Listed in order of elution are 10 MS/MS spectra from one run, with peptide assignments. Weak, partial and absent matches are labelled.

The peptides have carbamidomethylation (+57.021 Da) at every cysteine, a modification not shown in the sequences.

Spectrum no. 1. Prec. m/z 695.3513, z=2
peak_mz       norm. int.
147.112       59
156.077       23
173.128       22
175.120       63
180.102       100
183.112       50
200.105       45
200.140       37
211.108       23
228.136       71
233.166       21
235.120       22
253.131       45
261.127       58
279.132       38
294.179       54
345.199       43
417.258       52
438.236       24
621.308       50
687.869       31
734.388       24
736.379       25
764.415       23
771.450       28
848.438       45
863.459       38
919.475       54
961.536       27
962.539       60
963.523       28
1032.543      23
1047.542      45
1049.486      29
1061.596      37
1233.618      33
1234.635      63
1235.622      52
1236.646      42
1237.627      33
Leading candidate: INLN[-17.0265]SEEEALFK, probability 0.70
Observed mass: 1388.688 Da
Annotation:
ion	m/z
y1	147.112
a2	200.140
b2-NH3	211.108
b2	228.136
y2	294.179
b4	438.236
y6	736.379
y9	1049.486

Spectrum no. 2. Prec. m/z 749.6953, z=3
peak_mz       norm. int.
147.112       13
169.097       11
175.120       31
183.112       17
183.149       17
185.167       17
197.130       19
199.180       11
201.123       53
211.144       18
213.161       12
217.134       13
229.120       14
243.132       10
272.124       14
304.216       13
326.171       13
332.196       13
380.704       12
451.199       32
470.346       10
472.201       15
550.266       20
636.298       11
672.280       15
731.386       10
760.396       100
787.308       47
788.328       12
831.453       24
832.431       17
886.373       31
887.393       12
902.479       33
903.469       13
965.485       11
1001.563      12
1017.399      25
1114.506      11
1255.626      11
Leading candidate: EVPSSEAAEDVMVAAPLVCSGK selected as M+1, probability 0.90
Modified residues: only the fixed ones | Share of listed intensity explained: 56% | Backbone bonds with an ion: 10 of 21 | Source protein: Calcium-binding tyrosine phosphorylation-regulated protein (CABYR, O75952) | Protein positions: 208-229 | Taxon: Homo sapiens | Observed mass: 2246.064 Da (M+1 peak)
Annotation:
ion	m/z
y1	147.112
internal AP	169.097
internal PL-CO	183.149
internal LV-CO	185.167
internal VP	197.130
a2	201.123
internal PL	211.144
internal LV	213.161
b2	229.120
internal PSS	272.124
b3	326.171
y7 2+	380.704
y4	451.199
y5	550.266
y7	760.396
y8	831.453
y9	902.479
y10	1001.563
b11	1114.506

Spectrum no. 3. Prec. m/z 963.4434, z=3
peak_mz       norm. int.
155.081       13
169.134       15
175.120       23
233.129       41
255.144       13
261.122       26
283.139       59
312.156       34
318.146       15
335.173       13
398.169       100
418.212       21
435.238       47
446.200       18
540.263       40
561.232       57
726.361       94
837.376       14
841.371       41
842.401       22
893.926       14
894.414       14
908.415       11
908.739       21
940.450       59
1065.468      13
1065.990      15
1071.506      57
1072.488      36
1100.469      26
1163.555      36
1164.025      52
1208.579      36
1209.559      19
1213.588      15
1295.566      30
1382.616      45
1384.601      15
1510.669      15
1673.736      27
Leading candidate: YPGQDPVDLDIYQSSHMVDYQPYR selected as M+2, probability 0.99
Modified residues: none | Share of listed intensity explained: 78% | Backbone bonds with an ion: 16 of 23 | Source protein: Protein SPMIP9 (SPMIP9, Q96LM6) | Protein positions: 6-29 | Taxon: Homo sapiens | Observed mass: 2887.308 Da (M+2 peak)
Annotation:
ion	m/z
internal PG	155.081
y1	175.120
a2	233.129
b2	261.122
internal PGQ	283.139
internal DPV	312.156
b3	318.146
internal PGQD	398.169
y3-NH3	418.212
y3	435.238
b4	446.200
b5	561.232
y5	726.361
y13 2+	837.376
y6	841.371
y14 2+	893.926
b16 2+	908.415
y7	940.450
y17 2+	1065.468
y8	1071.506
b19-NH3 2+	1072.488
b10	1100.469
y19 2+	1163.555
b11	1213.588
y10	1295.566
y11	1382.616
y12	1510.669
y13	1673.736

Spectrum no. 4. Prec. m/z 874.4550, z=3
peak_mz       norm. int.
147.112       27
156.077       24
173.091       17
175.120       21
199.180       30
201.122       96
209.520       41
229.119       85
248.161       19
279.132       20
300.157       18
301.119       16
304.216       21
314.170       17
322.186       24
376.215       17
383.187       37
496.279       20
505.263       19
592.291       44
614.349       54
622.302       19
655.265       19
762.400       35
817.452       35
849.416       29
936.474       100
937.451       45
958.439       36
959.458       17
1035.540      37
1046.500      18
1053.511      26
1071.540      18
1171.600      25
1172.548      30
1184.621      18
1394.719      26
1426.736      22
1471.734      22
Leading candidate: DLATLFRPQEGQDLVSSGISEQTK selected as M+2, probability 0.99
Modified residues: none | Share of listed intensity explained: 59% | Backbone bonds with an ion: 15 of 23 | Source protein: Uncharacterized protein SPEM3 (SPEM3, A0A1B0GUW6) | Protein positions: 475-498 | Taxon: Homo sapiens | Observed mass: 2620.343 Da (M+2 peak)
Annotation:
ion	m/z
y1	147.112
internal AT	173.091
a2	201.122
b2	229.119
y2	248.161
b3	300.157
y3	376.215
b4-H2O	383.187
b5-H2O	496.279
y4	505.263
y5	592.291
internal PQEGQD	655.265
y7	762.400
b7	817.452
y8	849.416
y9	936.474
y10	1035.540
y19 2+	1053.511
b10	1171.600
b13	1471.734

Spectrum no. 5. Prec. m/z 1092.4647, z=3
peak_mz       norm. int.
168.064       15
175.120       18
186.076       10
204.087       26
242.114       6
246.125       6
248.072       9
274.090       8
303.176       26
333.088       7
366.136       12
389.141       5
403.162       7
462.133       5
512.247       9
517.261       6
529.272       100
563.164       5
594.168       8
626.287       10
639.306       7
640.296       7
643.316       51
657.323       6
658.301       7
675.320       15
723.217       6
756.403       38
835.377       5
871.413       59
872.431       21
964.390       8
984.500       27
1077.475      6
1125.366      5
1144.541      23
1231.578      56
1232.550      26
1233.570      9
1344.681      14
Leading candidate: ASTSTNICELCTCGDEMLSCIDLNPEQR selected as M+1, probability 0.99
Modified residues: only the fixed ones | Share of listed intensity explained: 72% | Backbone bonds with an ion: 14 of 27 | Observed mass: 3274.372 Da (M+1 peak)
Annotation:
ion	m/z
y1	175.120
b3-H2O	242.114
y2	303.176
internal CGD	333.088
internal ICE	403.162
y4-NH3	512.247
y4	529.272
y5-NH3	626.287
y5	643.316
b7-H2O	657.323
b7-NH3	658.301
b7	675.320
y6	756.403
b8	835.377
y7	871.413
b9	964.390
y8	984.500
b10	1077.475
y9	1144.541
y10	1231.578
y11	1344.681

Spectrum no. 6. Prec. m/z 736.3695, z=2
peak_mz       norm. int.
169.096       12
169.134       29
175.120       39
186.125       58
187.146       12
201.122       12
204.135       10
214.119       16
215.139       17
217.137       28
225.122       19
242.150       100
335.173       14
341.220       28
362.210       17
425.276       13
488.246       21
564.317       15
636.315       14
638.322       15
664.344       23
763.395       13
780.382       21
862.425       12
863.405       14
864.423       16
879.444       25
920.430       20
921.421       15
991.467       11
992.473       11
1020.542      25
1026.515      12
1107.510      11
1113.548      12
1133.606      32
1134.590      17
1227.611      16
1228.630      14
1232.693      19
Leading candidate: IMNSFVTDIFER, probability 0.99
Modified residues: none | Share of listed intensity explained: 22% | Backbone bonds with an ion: 7 of 11 | Source protein: Histone H2B type 1-A (H2BC1, Q96A08) | Protein positions: 63-74 | Taxon: Homo sapiens | Observed mass: 1470.724 Da | Termini: one end was not made by the enzyme
Annotation:
ion	m/z
y1	175.120
a2	217.137
y4	564.317
y6	780.382
y7-NH3	862.425
y7	879.444
y8	1026.515
y9	1113.548
y10	1227.611

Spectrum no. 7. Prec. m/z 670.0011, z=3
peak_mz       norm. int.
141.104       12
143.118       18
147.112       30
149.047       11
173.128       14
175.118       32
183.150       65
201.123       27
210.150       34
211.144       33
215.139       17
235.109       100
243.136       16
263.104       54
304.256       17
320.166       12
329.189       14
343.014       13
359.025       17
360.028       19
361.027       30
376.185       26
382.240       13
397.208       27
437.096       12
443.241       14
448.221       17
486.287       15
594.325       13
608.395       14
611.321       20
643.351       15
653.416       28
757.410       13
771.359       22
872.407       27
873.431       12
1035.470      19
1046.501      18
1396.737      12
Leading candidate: DFLEPLSGLYTCTLSYK selected as M+1, probability 0.90
Modified residues: only the fixed ones | Share of listed intensity explained: 35% | Backbone bonds with an ion: 7 of 16 | Source protein: Zona pellucida-binding protein 2 (ZPBP2, Q6X784) | Protein positions: 98-114 | Taxon: Homo sapiens | Observed mass: 2006.981 Da (M+1 peak)
Annotation:
ion	m/z
y1	147.112
a2	235.109
b2	263.104
b3	376.185
y3	397.208
y5-NH3	594.325
y6	771.359
y7	872.407
y8	1035.470

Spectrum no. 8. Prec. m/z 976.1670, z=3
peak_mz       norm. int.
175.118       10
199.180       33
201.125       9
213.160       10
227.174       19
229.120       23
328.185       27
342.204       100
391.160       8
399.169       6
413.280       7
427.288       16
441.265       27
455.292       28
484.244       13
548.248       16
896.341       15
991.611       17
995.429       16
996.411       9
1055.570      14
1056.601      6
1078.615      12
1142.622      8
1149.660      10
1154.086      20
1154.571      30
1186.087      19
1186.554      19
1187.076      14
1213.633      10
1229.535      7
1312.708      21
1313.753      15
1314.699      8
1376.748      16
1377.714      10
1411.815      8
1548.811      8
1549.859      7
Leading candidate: IIDLVPWDDGSTHVYASPAILLPM[+15.9949]ER selected as M+2, probability 0.90
Modified residues: oxidation on M24 | Share of listed intensity explained: 44% | Backbone bonds with an ion: 8 of 25 | Source protein: Sperm microtubule inner protein 8 (SPMIP8, Q6URK8) | Protein positions: 4-29 | Taxon: Homo sapiens | Observed mass: 2925.479 Da (M+2 peak)
Annotation:
ion	m/z
y1	175.118
a2	199.180
b2	227.174
internal DLV	328.185
b3	342.204
internal PWD	399.169
b4	455.292
y4	548.248
y10	1142.622
y11-CH4SO	1149.660
y21 2+	1186.087
y12	1376.748

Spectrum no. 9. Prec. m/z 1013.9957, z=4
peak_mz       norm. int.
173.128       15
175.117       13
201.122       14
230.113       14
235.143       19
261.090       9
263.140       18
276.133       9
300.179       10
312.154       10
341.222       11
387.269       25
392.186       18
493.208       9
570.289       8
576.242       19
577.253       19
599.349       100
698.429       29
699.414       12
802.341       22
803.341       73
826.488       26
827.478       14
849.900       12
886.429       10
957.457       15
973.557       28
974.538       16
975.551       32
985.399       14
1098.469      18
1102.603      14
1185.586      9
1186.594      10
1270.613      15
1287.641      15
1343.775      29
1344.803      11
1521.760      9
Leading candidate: SLTQSAAQSTYADGIQDYWADHLQLGQEFQVPDVLR selected as M+2, probability 0.55
Observed mass: 4051.954 Da (M+2 peak)
Annotation:
ion	m/z
a2	173.128
y1	175.117
b2	201.122
internal TQ	230.113
internal FQ	276.133
y5 2+	300.179
internal VPD	312.154
y3	387.269
b6-H2O	570.289
y5	599.349
y6	698.429
y7	826.488
b10-H2O	957.457
y8	973.557
y9	1102.603
y21-NH3 2+	1270.613

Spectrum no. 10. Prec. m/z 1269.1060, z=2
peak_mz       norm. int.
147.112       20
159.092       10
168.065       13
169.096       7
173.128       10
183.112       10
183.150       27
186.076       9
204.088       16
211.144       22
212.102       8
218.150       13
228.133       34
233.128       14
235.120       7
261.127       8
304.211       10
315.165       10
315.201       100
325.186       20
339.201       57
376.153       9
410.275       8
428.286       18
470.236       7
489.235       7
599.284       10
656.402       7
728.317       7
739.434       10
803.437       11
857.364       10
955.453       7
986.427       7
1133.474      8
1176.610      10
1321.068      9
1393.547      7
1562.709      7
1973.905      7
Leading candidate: INPLQMEEEEFMEIM[+15.9949]VEIPAK selected as M+1, probability 0.90; INPLQMEEEEFM[+15.9949]EIMVEIPAK selected as M+1, probability 0.05
Too few site-determining ions to place the modification firmly.
Modified residues: oxidation on M15 | Share of listed intensity explained: 70% | Backbone bonds with an ion: 10 of 20 | Observed mass: 2536.197 Da (M+1 peak)
Annotation (best match):
ion	m/z
y1	147.112
internal PA	169.096
internal PL-CO	183.150
internal PL	211.144
internal NP	212.102
y2	218.150
b2	228.133
internal IM[+15.9949]	261.127
y3	315.201
b3	325.186
internal PLQ	339.201
internal M[+15.9949]VE	376.153
y4-H2O	410.275
y4	428.286
internal EIM[+15.9949]V	489.235
internal PLQME	599.284
y6	656.402
y7-CH4SO	739.434
y7	803.437
b8	955.453
y10	1176.610

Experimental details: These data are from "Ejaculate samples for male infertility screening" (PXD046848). organism=Homo sapiens. The study compares the proteome of whole ejaculate with the proteomes of seminal plasma and spermatozoa separated from the same ejaculate. The aim is to judge whether ejaculate can serve as a simple specimen for protein markers of male fertility. Semen came from three healthy normozoospermic fertile donors; each fraction was measured by label-free shotgun proteomics with technical replicate injections. Sample conditions: material: spermatozoa; clinical group: healthy normozoospermic fertile. The peptides result from digestion with trypsin. Mass spectrometer used: Q Exactive HF.